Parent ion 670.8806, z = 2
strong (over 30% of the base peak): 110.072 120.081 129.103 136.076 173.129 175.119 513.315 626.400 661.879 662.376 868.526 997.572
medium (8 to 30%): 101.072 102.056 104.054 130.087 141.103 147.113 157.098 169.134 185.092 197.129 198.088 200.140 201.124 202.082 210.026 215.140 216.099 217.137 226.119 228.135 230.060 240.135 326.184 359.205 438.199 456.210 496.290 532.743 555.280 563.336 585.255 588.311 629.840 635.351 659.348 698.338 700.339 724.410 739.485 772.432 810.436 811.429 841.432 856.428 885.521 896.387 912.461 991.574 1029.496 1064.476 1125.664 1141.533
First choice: QSKEELIPQLR
Match probability: 0.99
Not ruled out: none
PTMs: none
Molecular formula: C58H101N17O19
Precursor error: +0.5 ppm
Explained intensity: 47%
Backbone bonds with an ion: 7 of 10
Protein match: Ubiquitin carboxyl-terminal hydrolase 47 (USP47, Q96K76)
Protein positions: 1154-1164
Neutral mass: 1339.747 Da
Residues whose order the peaks leave open: Q1-S2, P8-L10
Ions assigned:
175.119 y1+ +R
513.315 y4+ +PQL
626.400 y5+ +I
739.485 y6+ +L
868.526 y7+ +E
997.572 y8+ +E
1125.664 y9+ +K
563.336 y9++
216.099 b2+ +QS
496.290 y4-NH3+
198.088 b2-H2O+
326.184 b3-H2O+
456.210 b4-NH3+
585.255 b5-NH3+
698.338 b6-NH3+
810.436 b7-H2O+
811.429 b7-NH3+
101.072 a1+
661.879 p-H2O++
226.119 PQ internal
102.056 imm. E
662.376 p-H2O++ isotope

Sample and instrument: Species sampled: Homo sapiens. Sample conditions: material: bladder tissue; method: LC-MS/MS, Q Exactive HF. Digestion protease: trypsin. The spectra were recorded with HCD fragmentation.